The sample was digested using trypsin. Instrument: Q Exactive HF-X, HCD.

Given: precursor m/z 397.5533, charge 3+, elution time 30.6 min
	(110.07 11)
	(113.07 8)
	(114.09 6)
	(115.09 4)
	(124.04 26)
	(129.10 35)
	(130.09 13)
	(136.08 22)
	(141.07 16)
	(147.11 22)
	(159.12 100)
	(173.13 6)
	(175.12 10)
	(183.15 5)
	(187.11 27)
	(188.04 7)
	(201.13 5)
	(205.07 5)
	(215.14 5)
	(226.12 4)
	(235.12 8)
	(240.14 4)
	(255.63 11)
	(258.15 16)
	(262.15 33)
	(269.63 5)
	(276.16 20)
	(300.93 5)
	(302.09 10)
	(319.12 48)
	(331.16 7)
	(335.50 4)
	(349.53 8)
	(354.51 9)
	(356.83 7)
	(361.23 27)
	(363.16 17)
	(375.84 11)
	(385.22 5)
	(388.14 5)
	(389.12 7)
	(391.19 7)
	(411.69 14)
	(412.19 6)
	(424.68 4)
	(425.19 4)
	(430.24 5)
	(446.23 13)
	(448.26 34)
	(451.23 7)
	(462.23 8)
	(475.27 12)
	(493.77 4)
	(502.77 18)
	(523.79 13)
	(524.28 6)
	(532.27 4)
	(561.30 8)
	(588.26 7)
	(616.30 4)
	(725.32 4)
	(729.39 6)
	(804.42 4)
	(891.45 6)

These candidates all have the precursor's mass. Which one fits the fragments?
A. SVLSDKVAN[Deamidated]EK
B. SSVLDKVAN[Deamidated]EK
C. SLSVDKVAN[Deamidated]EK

SVLSDKVAN[Deamidated]EK (A). The counts of b and y ions that match are 9 for A, 5 for B and 6 for C.

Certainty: 0.99
Interpreted peaks:
a(2)+ 159.12
y(1)-H2O+ 129.10
b(2)+ 187.11
y(1)+ 147.11
y(2)+ 276.16
y(9)++ 502.77
y(2)-H2O+ 258.15
y(1)-NH3+ 130.09
y(8)++ 446.23
y(5)+ 561.30
y(4)+ 462.23
y(3)+ 391.19
y(8)+ 891.45
y(7)+ 804.42
y(9)-H2O++ 493.77